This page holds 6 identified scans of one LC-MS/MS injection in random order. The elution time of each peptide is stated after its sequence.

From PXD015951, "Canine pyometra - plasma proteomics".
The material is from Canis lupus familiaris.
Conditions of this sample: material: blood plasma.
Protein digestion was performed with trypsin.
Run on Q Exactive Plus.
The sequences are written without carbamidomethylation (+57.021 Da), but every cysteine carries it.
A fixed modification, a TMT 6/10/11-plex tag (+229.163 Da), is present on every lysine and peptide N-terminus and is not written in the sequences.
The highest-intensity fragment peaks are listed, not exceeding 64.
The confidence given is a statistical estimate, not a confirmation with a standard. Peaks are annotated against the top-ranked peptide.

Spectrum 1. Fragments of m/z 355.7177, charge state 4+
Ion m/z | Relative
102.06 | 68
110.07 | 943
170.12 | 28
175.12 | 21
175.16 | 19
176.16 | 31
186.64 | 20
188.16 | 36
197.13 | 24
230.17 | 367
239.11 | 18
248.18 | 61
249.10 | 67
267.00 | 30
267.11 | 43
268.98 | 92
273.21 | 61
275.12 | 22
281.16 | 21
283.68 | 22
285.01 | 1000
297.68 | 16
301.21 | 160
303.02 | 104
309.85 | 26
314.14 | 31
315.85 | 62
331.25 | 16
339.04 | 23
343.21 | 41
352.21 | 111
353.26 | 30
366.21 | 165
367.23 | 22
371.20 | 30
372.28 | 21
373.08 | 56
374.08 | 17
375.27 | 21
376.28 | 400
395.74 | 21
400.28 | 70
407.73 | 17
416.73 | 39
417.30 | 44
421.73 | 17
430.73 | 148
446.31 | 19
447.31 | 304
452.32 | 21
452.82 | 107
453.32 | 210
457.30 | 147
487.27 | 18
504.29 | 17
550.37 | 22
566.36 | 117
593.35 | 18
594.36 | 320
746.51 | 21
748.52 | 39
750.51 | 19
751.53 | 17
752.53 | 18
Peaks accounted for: 376.28 [y(1)]; 447.31 [y(2)]; 301.21 [b(1)]; 400.28 [b(2)]; 457.30 [b(3)]; 594.36 [b(4)]; 297.68 [b(4)(2+)]; 366.21 [b(5)(2+)]; 430.73 [b(6)(2+)]; 487.27 [b(7)(2+)]; 421.73 [b(6)-18(2+)]; 273.21 [a(1)]; 372.28 [a(2)]; 566.36 [a(4)]; 239.11 [int. HE-28]; 249.10 [int. HE-18]; 267.11 [int. HE]; 275.12 [int. HH]; 102.06 [imm(E)]; 110.07 [imm(H)]; 230.17 [whole tag]
Suggested sequence: AVGHHEIAK
Assignment confidence: 99%
Retention time: 50.6 min

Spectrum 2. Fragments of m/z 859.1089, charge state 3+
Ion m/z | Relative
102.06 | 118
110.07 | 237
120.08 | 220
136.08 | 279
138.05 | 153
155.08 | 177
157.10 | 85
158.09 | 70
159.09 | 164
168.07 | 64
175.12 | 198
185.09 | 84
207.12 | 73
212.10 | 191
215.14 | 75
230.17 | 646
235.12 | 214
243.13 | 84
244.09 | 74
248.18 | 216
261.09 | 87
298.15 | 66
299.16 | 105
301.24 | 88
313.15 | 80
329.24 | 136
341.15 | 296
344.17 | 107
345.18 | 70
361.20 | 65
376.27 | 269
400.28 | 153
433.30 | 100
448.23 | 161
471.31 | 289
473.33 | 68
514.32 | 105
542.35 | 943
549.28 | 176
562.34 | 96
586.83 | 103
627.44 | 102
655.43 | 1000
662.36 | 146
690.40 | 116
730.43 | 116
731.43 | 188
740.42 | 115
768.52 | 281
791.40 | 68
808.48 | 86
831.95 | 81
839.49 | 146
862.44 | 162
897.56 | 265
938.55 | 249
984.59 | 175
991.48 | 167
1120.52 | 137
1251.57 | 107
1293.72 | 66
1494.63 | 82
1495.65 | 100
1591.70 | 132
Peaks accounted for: 175.12 [y(1)]; 361.20 [y(2)]; 448.23 [y(3)]; 549.28 [y(4)]; 662.36 [y(5)]; 791.40 [y(6)]; 862.44 [y(7)]; 991.48 [y(8)]; 1120.52 [y(9)]; 1251.57 [y(10)]; 1591.70 [y(14)]; 329.24 [b(1)]; 400.28 [b(2)]; 471.31 [b(3)]; 542.35 [b(4)]; 655.43 [b(5)]; 768.52 [b(6)]; 897.56 [b(7)]; 984.59 [b(8)]; 158.09 [y(1)-17]; 344.17 [y(2)-17]; 301.24 [a(1)]; 627.44 [a(5)]; 155.08 [int. PG]; 157.10 [int. SP-28]; 185.09 [int. SP]; 212.10 [int. PGG]; 215.14 [int. LT]; 243.13 [int. IE]; 244.09 [int. GGE]; 261.09 [int. EM]; 341.15 [int. PGGE]; 102.06 [imm(E)]; 159.09 [imm(W)]; 230.17 [whole tag]
Suggested sequence: VAAAIIESPGGEMEEAELTSWR
Assignment confidence: 90%
Retention time: 106.7 min

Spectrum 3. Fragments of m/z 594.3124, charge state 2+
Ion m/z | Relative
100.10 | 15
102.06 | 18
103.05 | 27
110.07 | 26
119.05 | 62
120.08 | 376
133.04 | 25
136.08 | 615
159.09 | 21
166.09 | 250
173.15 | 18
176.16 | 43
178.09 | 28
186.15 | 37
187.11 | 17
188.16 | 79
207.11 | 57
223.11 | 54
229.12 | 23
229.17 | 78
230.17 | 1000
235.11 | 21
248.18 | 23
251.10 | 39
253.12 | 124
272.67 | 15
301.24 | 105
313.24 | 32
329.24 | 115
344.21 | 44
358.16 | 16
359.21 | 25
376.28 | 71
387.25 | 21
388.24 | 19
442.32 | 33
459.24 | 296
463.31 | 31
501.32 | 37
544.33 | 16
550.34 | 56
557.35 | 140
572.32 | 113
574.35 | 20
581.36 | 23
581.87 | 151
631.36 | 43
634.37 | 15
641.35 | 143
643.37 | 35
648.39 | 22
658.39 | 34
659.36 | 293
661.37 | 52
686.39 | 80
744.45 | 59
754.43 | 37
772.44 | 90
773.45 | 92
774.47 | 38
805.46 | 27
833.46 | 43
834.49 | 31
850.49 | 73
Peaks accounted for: 166.09 [y(1)]; 253.12 [y(2)]; 344.21 [b(1)]; 459.24 [b(2)]; 572.32 [b(3)]; 659.36 [b(4)]; 772.44 [b(5)]; 235.11 [y(2)-18]; 641.35 [b(4)-18]; 754.43 [b(5)-18]; 544.33 [a(3)]; 631.36 [a(4)]; 744.45 [a(5)]; 223.11 [int. YS-28]; 229.12 [int. DI]; 251.10 [int. YS]; 120.08 [imm(F)]; 136.08 [imm(Y)]; 230.17 [whole tag]
Suggested sequence: NDISIYSF
Assignment confidence: 99%
Retention time: 106.6 min

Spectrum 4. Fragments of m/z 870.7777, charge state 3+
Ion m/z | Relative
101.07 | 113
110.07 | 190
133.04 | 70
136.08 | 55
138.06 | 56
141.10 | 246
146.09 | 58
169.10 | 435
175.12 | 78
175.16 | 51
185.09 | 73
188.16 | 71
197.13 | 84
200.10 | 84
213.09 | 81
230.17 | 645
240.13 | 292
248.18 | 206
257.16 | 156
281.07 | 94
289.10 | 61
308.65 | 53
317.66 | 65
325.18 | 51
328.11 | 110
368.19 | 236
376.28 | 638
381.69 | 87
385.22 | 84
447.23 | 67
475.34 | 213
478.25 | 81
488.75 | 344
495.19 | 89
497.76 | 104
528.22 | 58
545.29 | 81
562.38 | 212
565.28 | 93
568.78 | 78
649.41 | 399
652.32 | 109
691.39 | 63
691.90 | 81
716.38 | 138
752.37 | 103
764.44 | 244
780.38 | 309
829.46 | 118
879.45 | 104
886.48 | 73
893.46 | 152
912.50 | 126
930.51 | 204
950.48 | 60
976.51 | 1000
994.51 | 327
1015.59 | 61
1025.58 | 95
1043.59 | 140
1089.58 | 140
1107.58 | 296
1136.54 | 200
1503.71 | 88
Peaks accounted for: 376.28 [y(1)]; 475.34 [y(2)]; 562.38 [y(3)]; 649.41 [y(4)]; 764.44 [y(5)]; 879.45 [y(6)]; 976.51 [y(7)]; 488.75 [y(7)(2+)]; 1136.54 [y(8)]; 568.78 [y(8)(2+)]; 1503.71 [y(12)]; 752.37 [y(12)(2+)]; 478.25 [b(2)]; 565.28 [b(3)]; 652.32 [b(4)]; 780.38 [b(5)]; 893.46 [b(6)]; 994.51 [b(7)]; 1107.58 [b(8)]; 716.38 [b(5)-64]; 829.46 [b(6)-64]; 930.51 [b(7)-64]; 1043.59 [b(8)-64]; 1089.58 [b(8)-18]; 141.10 [int. PA-28]; 169.10 [int. PA]; 185.09 [int. PD-28]; 200.10 [int. AQ]; 213.09 [int. PD]; 240.13 [int. PAA]; 289.10 [int. QC]; 328.11 [int. PDD]; 368.19 [int. PAAQ]; 528.22 [int. PAAQC]; 101.07 [imm(Q)]; 133.04 [imm(C(cam))]; 230.17 [whole tag]
Suggested sequence: TM(ox)SSQLTLPAAQCPDDSSVK
Assignment confidence: 99%
Retention time: 80.1 min

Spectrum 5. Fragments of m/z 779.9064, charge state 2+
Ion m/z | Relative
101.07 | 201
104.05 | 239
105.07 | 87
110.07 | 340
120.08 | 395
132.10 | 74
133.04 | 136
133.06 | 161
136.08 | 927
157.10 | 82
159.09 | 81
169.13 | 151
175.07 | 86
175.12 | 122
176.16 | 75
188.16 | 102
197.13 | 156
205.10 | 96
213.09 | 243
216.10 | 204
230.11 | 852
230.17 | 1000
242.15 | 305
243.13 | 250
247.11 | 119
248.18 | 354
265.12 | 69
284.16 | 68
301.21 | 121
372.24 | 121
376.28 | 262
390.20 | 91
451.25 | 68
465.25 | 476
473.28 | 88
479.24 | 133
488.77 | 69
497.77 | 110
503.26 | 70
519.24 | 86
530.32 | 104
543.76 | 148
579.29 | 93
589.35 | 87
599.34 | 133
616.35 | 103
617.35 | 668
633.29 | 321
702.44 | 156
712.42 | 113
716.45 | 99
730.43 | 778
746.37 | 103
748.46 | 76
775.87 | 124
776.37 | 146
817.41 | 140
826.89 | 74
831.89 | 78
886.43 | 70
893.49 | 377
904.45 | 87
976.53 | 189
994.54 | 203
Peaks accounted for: 132.10 [y(1)]; 301.21 [b(1)]; 372.24 [b(2)]; 530.32 [b(4)]; 617.35 [b(5)]; 730.43 [b(6)]; 893.49 [b(7)]; 994.54 [b(8)]; 242.15 [y(2)-18]; 243.13 [y(2)-17]; 599.34 [b(5)-18]; 712.42 [b(6)-18]; 976.53 [b(8)-18]; 589.35 [a(5)]; 702.44 [a(6)]; 230.11 [int. ATG]; 101.07 [imm(Q)]; 104.05 [imm(M)]; 136.08 [imm(Y)]; 230.17 [whole tag]
Suggested sequence: AATGSLYTMSSQL
Assignment confidence: 99%
Retention time: 97.3 min

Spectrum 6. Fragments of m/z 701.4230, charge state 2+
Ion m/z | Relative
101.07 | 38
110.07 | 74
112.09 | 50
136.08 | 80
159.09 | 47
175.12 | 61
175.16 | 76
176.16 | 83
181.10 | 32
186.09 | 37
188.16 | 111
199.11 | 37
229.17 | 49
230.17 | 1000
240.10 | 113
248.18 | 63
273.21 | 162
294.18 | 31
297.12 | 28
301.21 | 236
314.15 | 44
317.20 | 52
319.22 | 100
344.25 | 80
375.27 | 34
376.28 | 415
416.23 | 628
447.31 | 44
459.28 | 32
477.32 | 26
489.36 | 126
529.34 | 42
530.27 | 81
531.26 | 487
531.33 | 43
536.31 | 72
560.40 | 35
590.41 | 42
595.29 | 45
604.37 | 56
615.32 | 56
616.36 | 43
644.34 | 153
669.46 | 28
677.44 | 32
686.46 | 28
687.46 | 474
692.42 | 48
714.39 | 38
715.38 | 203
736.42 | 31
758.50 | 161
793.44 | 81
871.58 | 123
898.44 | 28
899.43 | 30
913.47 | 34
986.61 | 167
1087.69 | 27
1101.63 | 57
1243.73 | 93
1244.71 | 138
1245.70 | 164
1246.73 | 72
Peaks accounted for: 376.28 [y(1)]; 489.36 [y(2)]; 590.41 [y(3)]; 687.46 [y(4)]; 758.50 [y(5)]; 871.58 [y(6)]; 986.61 [y(7)]; 1101.63 [y(8)]; 301.21 [b(1)]; 416.23 [b(2)]; 531.26 [b(3)]; 644.34 [b(4)]; 715.38 [b(5)]; 913.47 [b(7)]; 669.46 [y(4)-18]; 273.21 [a(1)]; 692.42 [parent-18(2+)]; 181.10 [int. PT-18]; 199.11 [int. PT]; 230.17 [whole tag]
Suggested sequence: AN(deam)DIAPTLK
Assignment confidence: 99%
Retention time: 78.8 min